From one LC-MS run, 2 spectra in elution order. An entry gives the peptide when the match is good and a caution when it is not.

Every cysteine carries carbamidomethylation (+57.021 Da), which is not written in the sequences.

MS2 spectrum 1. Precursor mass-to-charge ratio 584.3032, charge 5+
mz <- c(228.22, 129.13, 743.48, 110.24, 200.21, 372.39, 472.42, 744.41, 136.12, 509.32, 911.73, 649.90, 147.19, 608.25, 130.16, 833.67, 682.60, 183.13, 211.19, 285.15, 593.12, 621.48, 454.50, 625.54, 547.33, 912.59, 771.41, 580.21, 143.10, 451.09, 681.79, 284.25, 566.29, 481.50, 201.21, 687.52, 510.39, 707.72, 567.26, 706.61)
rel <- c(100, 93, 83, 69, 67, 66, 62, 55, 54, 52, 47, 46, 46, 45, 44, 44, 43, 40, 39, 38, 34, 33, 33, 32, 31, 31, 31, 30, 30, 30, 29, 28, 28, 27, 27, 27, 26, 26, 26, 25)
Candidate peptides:
1) HGGQEVYHIHM[+15.9949]HLLGGRPLGPM[+15.9949]LAHK, 90%
Peak annotations:
- 110.24: immonium H
- 129.13: y1-H2O
- 136.12: immonium Y
- 147.19: y1
- 284.25: y2
- 509.32: b5
- 608.25: b6
- 625.54: y12^2
- 681.79: y13^2
- 771.41: b7

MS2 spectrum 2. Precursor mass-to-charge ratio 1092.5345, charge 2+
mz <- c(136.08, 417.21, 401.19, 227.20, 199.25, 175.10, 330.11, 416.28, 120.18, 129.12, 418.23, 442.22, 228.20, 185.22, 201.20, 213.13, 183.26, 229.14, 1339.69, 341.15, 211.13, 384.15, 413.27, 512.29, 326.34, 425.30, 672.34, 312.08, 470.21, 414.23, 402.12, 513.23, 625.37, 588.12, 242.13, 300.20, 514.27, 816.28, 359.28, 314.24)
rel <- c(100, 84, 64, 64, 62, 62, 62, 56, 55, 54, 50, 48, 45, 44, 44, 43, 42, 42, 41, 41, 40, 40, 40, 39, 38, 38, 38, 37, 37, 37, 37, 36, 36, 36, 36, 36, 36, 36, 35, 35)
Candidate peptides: unassigned

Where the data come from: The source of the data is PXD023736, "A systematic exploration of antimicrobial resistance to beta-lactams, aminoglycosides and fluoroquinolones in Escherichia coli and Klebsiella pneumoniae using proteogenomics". This sample is of Escherichia coli origin. Experimental condition: material: cell pellet; medium: Mueller-Hinton II broth; time: overnight culture. Digestion protease: trypsin. Recorded with HCD fragmentation (instrument: Orbitrap Fusion Lumos). Expect fragment mass errors of up to 0.5 m/z.